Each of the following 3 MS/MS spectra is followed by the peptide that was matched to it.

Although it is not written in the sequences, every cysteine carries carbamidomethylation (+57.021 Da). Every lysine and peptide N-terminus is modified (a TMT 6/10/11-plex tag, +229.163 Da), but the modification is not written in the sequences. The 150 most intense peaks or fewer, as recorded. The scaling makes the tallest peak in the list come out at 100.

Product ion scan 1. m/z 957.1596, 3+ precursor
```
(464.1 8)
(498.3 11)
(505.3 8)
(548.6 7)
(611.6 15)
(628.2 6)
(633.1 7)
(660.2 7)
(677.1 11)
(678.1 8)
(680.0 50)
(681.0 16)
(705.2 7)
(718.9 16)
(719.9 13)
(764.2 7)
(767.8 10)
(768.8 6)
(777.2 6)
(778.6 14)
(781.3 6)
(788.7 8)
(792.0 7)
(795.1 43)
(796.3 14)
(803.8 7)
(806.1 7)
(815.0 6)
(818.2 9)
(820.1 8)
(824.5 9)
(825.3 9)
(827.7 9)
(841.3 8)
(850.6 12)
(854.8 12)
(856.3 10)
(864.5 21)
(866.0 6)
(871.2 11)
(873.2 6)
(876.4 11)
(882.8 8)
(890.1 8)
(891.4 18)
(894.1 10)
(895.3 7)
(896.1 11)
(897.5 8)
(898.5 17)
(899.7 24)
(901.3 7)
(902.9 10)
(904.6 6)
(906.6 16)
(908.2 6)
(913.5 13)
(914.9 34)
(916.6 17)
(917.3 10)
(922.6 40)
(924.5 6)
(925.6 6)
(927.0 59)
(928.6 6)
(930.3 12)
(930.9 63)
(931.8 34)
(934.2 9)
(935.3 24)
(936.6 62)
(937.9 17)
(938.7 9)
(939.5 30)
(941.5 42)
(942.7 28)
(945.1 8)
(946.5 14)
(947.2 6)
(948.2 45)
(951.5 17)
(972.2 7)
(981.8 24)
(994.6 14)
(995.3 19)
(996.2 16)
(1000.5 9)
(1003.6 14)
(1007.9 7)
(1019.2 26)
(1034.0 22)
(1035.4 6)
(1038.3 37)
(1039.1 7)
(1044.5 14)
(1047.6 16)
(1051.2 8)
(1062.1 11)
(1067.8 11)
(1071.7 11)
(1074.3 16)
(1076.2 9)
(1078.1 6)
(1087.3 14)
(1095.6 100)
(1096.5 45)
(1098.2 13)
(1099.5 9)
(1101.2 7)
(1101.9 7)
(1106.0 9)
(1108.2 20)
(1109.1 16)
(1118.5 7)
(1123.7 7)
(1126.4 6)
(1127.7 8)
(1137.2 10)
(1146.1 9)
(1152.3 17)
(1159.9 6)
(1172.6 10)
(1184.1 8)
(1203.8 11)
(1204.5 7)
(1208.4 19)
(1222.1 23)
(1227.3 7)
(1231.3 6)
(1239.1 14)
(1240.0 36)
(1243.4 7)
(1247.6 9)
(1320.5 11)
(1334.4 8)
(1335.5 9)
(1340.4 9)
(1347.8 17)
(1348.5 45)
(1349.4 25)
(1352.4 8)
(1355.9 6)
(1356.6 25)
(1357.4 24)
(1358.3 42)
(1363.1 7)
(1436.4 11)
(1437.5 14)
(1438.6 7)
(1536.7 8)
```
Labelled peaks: 680.0: y5 | 908.2: y7 | 1436.4: y10 | 718.9: y10++ | 937.9: y14++ | 1159.9: y18++ | 1239.1: y20++ | 464.1: b2 | 995.3: b7 | 1108.2: b8 | 1334.4: b10 | 1240.0: b18++ | 1348.5: b20++ | 890.1: y7-H2O | 795.1: y6 or b5 | 1038.3: b15++ or y16++ | 1095.6: b16++ or y17++ | 681.0: y5 iso1 | 1109.1: b8 iso1
Leading candidate: YASEDAELLLVGNKLDCETDR - 0.99
Intensity explained: 21%
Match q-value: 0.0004

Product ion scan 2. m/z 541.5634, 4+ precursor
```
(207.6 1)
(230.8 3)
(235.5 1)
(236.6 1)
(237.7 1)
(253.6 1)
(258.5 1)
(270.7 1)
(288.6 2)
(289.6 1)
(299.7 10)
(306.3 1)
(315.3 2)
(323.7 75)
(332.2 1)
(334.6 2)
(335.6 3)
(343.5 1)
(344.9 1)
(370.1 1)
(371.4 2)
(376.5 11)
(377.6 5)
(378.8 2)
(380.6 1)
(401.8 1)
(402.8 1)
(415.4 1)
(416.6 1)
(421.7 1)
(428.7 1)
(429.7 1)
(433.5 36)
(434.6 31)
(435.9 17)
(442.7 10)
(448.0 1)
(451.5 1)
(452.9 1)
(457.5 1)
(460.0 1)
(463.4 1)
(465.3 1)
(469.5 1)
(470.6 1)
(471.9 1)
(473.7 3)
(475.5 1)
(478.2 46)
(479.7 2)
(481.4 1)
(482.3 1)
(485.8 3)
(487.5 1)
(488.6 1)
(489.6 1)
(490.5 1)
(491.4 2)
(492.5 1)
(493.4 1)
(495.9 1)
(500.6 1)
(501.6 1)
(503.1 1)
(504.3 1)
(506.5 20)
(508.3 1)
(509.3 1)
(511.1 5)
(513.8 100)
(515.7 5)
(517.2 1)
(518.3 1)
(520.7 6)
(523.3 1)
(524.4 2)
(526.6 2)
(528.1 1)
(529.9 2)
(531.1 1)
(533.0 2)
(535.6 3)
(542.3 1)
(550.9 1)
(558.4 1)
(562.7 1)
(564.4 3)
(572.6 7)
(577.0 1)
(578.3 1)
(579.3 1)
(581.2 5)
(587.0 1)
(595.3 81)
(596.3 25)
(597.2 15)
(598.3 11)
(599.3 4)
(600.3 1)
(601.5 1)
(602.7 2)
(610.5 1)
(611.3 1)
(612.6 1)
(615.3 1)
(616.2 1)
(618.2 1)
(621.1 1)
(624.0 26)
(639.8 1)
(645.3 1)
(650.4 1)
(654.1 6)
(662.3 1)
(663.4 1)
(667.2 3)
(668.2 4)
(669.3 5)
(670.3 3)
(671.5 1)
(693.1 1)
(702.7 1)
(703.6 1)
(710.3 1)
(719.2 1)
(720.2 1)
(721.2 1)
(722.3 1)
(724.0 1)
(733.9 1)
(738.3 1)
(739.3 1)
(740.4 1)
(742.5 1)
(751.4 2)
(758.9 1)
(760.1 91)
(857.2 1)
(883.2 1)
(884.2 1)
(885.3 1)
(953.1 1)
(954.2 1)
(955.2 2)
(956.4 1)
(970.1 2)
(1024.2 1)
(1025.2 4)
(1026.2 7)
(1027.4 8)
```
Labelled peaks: 376.5: y1 | 323.7: y3++ | 572.6: b8++ | 654.1: b9++ | 760.1: b11++
Leading candidate: RLYPPSAEYPDLRK - 0.85; alternatively anything else - 0.15
Intensity explained: 24%
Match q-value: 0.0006

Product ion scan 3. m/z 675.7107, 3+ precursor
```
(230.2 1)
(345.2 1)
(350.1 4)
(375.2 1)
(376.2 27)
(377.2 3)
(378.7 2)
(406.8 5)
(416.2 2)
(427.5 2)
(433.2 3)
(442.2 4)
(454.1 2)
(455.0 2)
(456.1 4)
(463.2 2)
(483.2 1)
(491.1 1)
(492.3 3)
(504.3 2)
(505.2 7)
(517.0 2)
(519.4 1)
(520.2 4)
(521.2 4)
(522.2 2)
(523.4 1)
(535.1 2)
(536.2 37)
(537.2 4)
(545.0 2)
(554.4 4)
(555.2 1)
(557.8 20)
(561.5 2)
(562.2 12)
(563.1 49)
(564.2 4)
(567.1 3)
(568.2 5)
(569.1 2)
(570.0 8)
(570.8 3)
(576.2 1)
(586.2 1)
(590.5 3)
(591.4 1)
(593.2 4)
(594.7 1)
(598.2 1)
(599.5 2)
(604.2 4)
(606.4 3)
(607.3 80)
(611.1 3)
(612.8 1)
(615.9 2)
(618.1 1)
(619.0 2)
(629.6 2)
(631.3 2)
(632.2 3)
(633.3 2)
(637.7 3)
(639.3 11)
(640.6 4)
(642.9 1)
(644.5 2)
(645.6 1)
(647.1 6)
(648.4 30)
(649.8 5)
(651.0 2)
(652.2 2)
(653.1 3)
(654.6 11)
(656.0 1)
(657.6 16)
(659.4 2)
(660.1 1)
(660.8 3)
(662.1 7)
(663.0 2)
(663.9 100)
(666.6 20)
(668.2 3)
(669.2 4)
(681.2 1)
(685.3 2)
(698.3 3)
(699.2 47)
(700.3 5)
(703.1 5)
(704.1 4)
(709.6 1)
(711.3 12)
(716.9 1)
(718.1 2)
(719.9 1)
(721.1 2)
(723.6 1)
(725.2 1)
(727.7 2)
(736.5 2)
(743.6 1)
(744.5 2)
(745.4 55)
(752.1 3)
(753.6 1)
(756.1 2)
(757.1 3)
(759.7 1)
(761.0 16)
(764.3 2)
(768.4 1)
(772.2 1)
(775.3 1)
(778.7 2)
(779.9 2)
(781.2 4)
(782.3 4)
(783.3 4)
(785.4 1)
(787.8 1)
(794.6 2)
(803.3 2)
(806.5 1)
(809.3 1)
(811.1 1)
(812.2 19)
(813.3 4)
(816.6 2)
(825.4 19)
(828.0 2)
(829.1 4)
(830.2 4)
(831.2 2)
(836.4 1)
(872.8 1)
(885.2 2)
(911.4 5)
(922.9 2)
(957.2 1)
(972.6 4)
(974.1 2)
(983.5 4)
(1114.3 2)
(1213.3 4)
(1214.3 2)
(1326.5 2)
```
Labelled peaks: 376.2: y1 | 536.2: y2 | 699.2: y3 | 812.2: y4 | 911.4: y5 | 442.2: b2 | 668.2: b4 | 983.5: b7 | 1114.3: b8 | 557.8: b8++ | 607.3: b9++ | 663.9: b10++ | 745.4: b11++ | 825.4: b12++ | 521.2: b3-H2O | 654.6: b10-H2O++ | 377.2: y1 iso1 | 522.2: b3-H2O iso1 | 537.2: y2 iso1 | 700.3: y3 iso1 | 813.3: y4 iso1
Leading candidate: LVPELSDMVIYCK - 0.99
Intensity explained: 50%
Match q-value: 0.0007

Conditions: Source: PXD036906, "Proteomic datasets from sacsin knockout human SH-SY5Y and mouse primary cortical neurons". Source species: Mus musculus. Proteins were cut into peptides with trypsin. For these spectra the fragmentation method was CID. Low-resolution MS/MS; allow 0.5 m/z on fragment masses.